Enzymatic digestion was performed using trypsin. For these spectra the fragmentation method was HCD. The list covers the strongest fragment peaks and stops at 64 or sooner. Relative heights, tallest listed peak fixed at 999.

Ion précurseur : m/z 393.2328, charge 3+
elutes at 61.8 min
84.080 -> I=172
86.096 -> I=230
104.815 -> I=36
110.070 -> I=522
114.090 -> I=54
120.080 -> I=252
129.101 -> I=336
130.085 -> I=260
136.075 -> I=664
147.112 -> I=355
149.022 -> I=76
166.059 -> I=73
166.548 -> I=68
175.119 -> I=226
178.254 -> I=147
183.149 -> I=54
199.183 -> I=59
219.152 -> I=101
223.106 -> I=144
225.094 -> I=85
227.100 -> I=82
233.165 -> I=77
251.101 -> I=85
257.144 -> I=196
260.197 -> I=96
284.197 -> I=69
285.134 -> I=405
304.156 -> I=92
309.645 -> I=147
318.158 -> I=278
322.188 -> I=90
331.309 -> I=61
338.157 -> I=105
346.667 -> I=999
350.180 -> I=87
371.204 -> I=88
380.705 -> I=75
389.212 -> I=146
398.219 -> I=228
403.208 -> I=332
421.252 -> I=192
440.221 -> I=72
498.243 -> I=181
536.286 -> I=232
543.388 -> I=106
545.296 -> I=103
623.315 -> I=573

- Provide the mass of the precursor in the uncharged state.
  The calculation (m/z − 1.00728) × 3 returns 1176.677 Da.

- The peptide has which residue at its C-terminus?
  K, lysine.

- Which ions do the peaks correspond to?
  147.112 y1 +K; 260.197 y2 +I; 543.388 y5 +GIL; 285.134 b2 +HF; 498.243 b4 +VN; 318.158 b5²⁺ +H; 346.667 b6²⁺ +G; 403.208 b7²⁺ +I; 129.101 y1-H2O; 130.085 y1-NH3; 309.645 b5-NH3²⁺; 338.157 b6-NH3²⁺; 257.144 a2; 284.197 GIL internal; 84.080 imm. K-NH3; 86.096 imm. L/I; 110.070 imm. H; 120.080 imm. F

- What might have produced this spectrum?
  HFVNHGILIK, probability 99%

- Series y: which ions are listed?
  y1, y2 and y5.